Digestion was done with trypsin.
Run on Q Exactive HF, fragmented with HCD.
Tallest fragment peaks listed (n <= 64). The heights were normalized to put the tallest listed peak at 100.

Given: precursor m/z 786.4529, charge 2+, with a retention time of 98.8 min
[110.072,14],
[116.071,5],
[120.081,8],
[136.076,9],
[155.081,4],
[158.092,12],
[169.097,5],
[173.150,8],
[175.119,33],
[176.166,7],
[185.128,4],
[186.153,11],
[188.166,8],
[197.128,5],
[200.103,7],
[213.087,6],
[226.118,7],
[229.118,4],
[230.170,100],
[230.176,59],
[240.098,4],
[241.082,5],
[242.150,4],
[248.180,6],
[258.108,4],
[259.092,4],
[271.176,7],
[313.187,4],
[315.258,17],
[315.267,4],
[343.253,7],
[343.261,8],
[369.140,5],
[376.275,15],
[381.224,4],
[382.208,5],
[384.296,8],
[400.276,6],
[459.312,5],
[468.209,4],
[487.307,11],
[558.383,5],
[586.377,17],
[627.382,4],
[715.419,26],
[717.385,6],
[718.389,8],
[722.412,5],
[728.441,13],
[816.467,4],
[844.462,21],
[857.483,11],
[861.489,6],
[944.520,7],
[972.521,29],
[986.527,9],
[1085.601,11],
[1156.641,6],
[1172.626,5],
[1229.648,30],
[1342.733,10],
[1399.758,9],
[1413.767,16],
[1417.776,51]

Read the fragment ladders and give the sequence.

The precursor, m/z 786.4529 with charge state 2+, has neutral mass 1570.891 Da.

y series read C-terminus first; origin at water plus a proton (19.018):
y1 175.119: +156.101 = R
y 728.441: +553.322 = an unresolved gap
y 857.483: +129.042 = E
y 986.527: +129.044 = E
y 1172.626: +186.099 = possibly W, or S + V (order not shown)
y 1229.648: +57.022 = G
From the final y ion to the whole peptide (MH+): 342.25 = L/I with the terminal +229.16

b ions: N-terminus first, starting mass one proton (1.007):
b1 343.253: +342.246 = L/I with the terminal +229.16
b2 400.276: +57.023 = G
b3 487.307: +87.031 = S
b4 586.377: +99.070 = V
b5 715.419: +129.042 = E
b6 844.462: +129.043 = E
b7 972.521: +128.059 = Q
b8 1085.601: +113.080 = L/I
b9 1156.641: +71.040 = A
Gap from the last b ion to MH+ - H2O: 397.25 = an unresolved gap

Given the precursor mass, the b ion at 1156.641 and the y ion at 175.119 break bonds that are 241.15 apart: possibly L/I + Q (order not shown)

That gives (tmt)-LGSVEEQLA<gap 241.15>R; these steps do not settle the rest. L stands for leucine or isoleucine, which have the same mass.

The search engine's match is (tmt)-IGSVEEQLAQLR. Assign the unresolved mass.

241.15 = QL (calculated 241.143)
The whole peptide comes to 1570.888 Da, against 1570.891 measured.

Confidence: high, 99%
Peak identities: y1-NH3 at 158.09, y1 at 175.12, tag ion at 230.17, y2-NH3 at 271.18, internal-QLA at 313.19, a1 at 315.26, b1 at 343.25, b2 at 400.28, a3 at 459.31, b3 at 487.31, a4 at 558.38, b4 at 586.38, b5 at 715.42, y6 at 728.44, a6 at 816.47, b6 at 844.46, y7 at 857.48, a7 at 944.52, b7 at 972.52, y8 at 986.53, b8 at 1085.60, b9 at 1156.64, y10 at 1172.63, y11 at 1229.65